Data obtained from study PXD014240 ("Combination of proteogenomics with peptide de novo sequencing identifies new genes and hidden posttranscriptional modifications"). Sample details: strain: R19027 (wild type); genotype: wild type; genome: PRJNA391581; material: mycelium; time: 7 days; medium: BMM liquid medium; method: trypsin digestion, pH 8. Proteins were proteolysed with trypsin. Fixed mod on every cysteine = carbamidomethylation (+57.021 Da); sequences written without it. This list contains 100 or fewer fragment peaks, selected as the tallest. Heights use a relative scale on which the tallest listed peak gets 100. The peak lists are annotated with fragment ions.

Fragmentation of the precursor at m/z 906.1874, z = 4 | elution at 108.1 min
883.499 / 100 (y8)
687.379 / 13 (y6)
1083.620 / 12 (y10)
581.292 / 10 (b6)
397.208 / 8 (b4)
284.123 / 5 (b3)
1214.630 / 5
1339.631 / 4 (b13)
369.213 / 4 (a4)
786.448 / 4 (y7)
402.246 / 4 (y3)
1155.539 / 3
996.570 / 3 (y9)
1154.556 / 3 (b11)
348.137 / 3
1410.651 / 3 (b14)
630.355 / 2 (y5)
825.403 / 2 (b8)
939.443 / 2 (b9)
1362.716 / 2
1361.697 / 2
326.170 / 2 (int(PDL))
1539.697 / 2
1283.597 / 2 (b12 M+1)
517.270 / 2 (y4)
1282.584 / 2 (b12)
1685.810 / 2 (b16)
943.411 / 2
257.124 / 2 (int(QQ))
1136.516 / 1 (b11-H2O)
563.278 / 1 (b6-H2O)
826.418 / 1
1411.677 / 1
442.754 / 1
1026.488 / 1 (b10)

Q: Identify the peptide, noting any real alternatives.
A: APDLPSPFNSQQGAQFEDTTEFMSLPVGLDNLR
Estimated confidence: 99%
Other contenders: none

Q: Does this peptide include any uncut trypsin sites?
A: Missed cleavages: none.

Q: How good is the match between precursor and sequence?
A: The theoretical value, m/z 906.1846, yields a relative error of +3.1 ppm.

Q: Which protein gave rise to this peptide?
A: ubiquitinyl hydrolase 1 (SMACR_08750, A0A8S9A009), residues 550 to 582.

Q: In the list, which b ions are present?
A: b3, b4, b6, b8, b9, b10, b11, b12, b13, b14 and b16.